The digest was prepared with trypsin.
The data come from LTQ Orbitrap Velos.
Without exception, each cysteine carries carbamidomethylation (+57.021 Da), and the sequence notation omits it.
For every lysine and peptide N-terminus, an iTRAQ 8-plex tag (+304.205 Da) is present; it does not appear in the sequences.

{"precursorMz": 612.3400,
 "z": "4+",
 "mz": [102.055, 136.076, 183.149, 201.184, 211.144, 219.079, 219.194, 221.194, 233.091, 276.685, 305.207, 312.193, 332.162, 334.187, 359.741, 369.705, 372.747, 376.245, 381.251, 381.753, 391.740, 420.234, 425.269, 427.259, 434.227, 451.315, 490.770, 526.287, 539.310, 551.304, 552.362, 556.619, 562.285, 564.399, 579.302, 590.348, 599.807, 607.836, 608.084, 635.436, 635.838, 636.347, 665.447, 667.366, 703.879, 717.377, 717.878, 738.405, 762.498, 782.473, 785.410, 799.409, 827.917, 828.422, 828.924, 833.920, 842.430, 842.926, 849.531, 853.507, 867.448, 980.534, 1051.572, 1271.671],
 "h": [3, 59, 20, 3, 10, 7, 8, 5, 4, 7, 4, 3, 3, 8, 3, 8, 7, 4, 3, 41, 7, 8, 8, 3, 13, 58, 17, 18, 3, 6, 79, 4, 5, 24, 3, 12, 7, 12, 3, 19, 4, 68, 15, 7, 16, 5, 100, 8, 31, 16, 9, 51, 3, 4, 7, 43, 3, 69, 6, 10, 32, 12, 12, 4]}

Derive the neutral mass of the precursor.
2445.331 Da, the result of (m/z minus 1.00728) times 4.

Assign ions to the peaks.
ion	m/z
y1 +K	451.315
y2 +T	552.362
y2(2+)	276.685
y3 +I	665.447
y4 +P	762.498
y4(2+)	381.753
y5 +S	849.531
y5(2+)	425.269
b1 +D	420.234
b8(2+)	607.836
b9 +G	1271.671
b9(2+)	636.347
b10(2+) +Y	717.878
b11(2+) +Y	799.409
b12(2+) +S	842.926
y4-H2O(2+)	372.747
b12-H2O(2+)	833.920
p-NH3(4+)	608.084
PI-CO internal	183.149
PI internal	211.144
PIT internal	312.193
imm(E)	102.055
imm(Y)	136.076

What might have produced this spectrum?
  DGRPIEELGYYSPITK (99%)

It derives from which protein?
Small ribosomal subunit protein bS16c (rps16, Q5D704), residues 29 to 44.

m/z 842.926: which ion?
m/z 842.926, ion b12(2+), the first 12 residues (DGRPIEELGYYS), charge 2+.

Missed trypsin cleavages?
There are none.

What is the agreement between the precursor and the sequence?
Calculated m/z 612.3414 implies an error of -2.3 ppm.